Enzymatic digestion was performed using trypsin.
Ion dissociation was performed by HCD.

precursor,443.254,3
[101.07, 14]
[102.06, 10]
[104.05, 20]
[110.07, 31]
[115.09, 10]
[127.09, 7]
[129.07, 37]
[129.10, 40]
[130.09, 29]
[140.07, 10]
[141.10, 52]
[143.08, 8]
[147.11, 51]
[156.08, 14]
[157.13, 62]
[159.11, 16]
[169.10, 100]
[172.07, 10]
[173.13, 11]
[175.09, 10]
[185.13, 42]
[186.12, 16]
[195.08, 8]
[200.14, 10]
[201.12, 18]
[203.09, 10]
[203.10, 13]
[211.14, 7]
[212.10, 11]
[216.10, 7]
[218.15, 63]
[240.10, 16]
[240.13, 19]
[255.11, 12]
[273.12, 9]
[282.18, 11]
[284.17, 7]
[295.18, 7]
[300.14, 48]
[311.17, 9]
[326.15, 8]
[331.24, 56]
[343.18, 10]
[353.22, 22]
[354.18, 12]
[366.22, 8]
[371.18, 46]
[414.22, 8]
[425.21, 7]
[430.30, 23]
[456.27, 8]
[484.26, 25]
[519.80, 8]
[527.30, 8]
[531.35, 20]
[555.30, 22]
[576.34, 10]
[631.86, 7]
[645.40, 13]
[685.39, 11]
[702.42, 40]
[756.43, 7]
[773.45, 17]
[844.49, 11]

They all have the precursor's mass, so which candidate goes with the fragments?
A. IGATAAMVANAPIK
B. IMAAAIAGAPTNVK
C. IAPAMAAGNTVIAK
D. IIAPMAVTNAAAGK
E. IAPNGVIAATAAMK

C. How many b and y ions match? 1 for A, 1 for B, 14 for C, 1 for D and 3 for E.

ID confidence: very strong
Explained peaks: y1 at 147.11, y2 at 218.15, y3 at 331.24, y4 at 430.30, y5 at 531.35, y6 at 645.40, y7 at 702.42, y8 at 773.45, y9 at 844.49, b2 at 185.13, b3 at 282.18, b4 at 353.22, b5 at 484.26, b6 at 555.30, y1-H2O at 129.10, y1-NH3 at 130.09, y2-H2O at 200.14, y2-NH3 at 201.12, y7-NH3 at 685.39, y8-NH3 at 756.43, a2 at 157.13, a6 at 527.30, AG-CO internal at 101.07, AA-CO internal at 115.09, AG internal at 129.07, AP-CO internal at 141.10, AA internal at 143.08, AP internal at 169.10, GN internal at 172.07, AM-CO internal at 175.09, AM internal at 203.09, NT internal at 216.10, APA internal at 240.13, GNT-H2O internal at 255.11, GNT internal at 273.12, PAM internal at 300.14, APAM internal at 371.18, Imm-M at 104.05